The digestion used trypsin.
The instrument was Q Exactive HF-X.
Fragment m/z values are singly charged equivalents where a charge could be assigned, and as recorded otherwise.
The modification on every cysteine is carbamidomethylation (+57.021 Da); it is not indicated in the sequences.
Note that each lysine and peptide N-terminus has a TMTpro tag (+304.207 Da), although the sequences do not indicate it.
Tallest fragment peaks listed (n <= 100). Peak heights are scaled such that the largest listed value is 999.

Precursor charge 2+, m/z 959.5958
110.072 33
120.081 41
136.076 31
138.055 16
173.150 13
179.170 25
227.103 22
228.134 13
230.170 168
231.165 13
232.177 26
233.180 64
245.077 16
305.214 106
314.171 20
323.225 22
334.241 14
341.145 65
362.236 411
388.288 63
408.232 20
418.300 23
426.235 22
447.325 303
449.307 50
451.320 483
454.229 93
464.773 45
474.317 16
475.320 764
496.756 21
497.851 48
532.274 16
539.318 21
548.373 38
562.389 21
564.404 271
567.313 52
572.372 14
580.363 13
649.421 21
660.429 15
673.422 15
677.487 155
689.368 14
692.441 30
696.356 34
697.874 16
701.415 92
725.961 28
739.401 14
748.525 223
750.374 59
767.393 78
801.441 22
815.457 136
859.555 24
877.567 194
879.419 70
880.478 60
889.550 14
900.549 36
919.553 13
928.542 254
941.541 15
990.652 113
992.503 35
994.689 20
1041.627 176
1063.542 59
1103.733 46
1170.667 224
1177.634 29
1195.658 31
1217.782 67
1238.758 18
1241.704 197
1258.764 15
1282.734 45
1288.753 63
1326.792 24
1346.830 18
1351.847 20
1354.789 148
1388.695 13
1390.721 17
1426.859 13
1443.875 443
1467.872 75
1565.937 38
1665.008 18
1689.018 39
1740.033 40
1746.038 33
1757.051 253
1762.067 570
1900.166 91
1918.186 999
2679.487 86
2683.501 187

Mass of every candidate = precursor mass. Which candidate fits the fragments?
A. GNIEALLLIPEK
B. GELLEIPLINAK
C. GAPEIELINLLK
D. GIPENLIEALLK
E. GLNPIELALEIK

GIPENLIEALLK, labeled D. Matching the b and y ions to the spectrum gives 4 for A, 3 for B, 7 for C, 21 for D and 11 for E.

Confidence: 99%
Labelled peaks: 451.320 = y1 | 564.404 = y2 | 677.487 = y3 | 748.525 = y4 | 877.567 = y5 | 990.652 = y6 | 1103.733 = y7 | 1217.782 = y8 | 1346.830 = y9 | 1443.875 = y10 | 362.236 = b1 | 475.320 = b2 | 572.372 = b3 | 701.415 = b4 | 815.457 = b5 | 928.542 = b6 | 1041.627 = b7 | 1170.667 = b8 | 1241.704 = b9 | 1354.789 = b10 | 1467.872 = b11 | 859.555 = y5-H2O | 1426.859 = y10-NH3 | 334.241 = a1 | 447.325 = a2 | 673.422 = a4 | 900.549 = a6 | 1326.792 = a10 | 1918.186 = parent | 227.103 = PE internal | 228.134 = NL internal | 314.171 = IEA internal | 341.145 = PEN internal | 454.229 = IPEN internal | 567.313 = PENLI internal | 696.356 = PENLIE internal | 305.214 = intact tag